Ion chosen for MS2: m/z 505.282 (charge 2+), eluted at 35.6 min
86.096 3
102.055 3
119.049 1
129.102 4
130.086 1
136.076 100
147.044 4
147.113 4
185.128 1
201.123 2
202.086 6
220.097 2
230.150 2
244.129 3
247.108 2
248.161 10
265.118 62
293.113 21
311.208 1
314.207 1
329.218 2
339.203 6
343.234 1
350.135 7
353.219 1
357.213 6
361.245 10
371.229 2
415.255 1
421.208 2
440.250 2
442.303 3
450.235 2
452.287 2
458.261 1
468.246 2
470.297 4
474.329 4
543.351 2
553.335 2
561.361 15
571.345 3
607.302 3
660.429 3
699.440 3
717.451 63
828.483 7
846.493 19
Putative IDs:
- YEGVSLLTK 99%
Mods: none | Matched intensity: 88% | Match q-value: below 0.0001 | Precursor neutral mass: 1008.549 Da | Residues the ladder does not order: none
Ion assignments: Imm-L/I at 86.10, Imm-E at 102.06, y1-H2O at 129.10, y1-NH3 at 130.09, Imm-Y at 136.08, y1 at 147.11, int(SL) at 201.12, y2-H2O at 230.15, int(GVS) at 244.13, y2 at 248.16, a2 at 265.12, b2 at 293.11, int(SLL) at 314.21, y3-H2O at 343.23, b3 at 350.14, int(GVSL) at 357.21, y3 at 361.25, int(SLLT) at 415.26, y4 at 474.33, y5-H2O at 543.35, y5 at 561.36, y6 at 660.43, y7-H2O at 699.44, y7 at 717.45, y8-H2O at 828.48, y8 at 846.49

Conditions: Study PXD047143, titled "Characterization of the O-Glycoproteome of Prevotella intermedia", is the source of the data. Sampled organism(s): Prevotella intermedia ATCC 25611 = DSM 20706. The proteins underwent trypsin digestion. Run on Orbitrap Fusion Lumos.